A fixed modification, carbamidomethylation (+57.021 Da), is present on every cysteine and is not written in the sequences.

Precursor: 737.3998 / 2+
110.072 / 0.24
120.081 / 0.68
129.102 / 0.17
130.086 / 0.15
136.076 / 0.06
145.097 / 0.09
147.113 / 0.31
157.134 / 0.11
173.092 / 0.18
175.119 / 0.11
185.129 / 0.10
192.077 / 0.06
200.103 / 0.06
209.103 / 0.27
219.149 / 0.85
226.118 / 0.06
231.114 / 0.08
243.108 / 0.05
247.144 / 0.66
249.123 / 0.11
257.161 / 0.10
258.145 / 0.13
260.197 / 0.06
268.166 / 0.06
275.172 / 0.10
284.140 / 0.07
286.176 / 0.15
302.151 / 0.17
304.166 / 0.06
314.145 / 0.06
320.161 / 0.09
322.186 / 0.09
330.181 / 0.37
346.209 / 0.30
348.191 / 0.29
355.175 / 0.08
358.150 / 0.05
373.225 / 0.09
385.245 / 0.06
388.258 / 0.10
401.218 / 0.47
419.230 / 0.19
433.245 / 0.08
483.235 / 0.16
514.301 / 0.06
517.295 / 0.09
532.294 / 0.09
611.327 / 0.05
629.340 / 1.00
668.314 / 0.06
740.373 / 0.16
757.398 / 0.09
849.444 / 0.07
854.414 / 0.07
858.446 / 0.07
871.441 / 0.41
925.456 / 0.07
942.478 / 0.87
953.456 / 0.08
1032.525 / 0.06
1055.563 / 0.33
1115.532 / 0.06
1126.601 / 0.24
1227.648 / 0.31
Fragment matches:
y5: 629.34
y8: 942.48
a2: 219.15
F immonium: 120.08
b2: 247.14
b4-H2O: 401.22
y7: 871.44
b3-H2O: 330.18
y9: 1055.56
y11: 1227.65
y1: 147.11
y3: 346.21
b3: 348.19
y10: 1126.60
b4: 419.23
internal TA: 173.09
y1-H2O: 129.10
internal FTA-H2O: 302.15
internal QPWA: 483.24
y6-NH3: 740.37
internal TAI: 286.18
y1-NH3: 130.09
y2-NH3: 258.15
internal AI-CO: 157.13
internal FT: 249.12
y2: 275.17
internal AI: 185.13
y2-H2O: 257.16
internal FTA: 320.16
internal TA-CO: 145.10
y6: 757.40
internal FTAI: 433.25
internal PWA: 355.18
internal FT-H2O: 231.11
y8-NH3: 925.46
y7-NH3: 854.41
internal PW: 284.14
internal ANQ: 314.15
b5-H2O: 514.30
internal AQ: 200.10
internal QP: 226.12
internal TAI-H2O: 268.17
internal NQ: 243.11
Suggested sequence: VFTAIANQPWAQK (confidence 0.99)
Precursor mass error: +5.1 ppm
Explained intensity: 84%
Bond coverage: 10 of 12
From protein: 26S proteasome non-ATPase regulatory subunit 5 (PSMD5, Q16401)
Precursor neutral mass: 1472.785 Da
Order not fixed by the main ion series: V1-F2, P9-W10

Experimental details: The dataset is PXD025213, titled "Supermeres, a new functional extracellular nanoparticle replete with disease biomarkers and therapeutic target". Sample species: Homo sapiens. The digesting enzyme was trypsin. Acquisition details: instrument Q Exactive Plus, fragmentation HCD.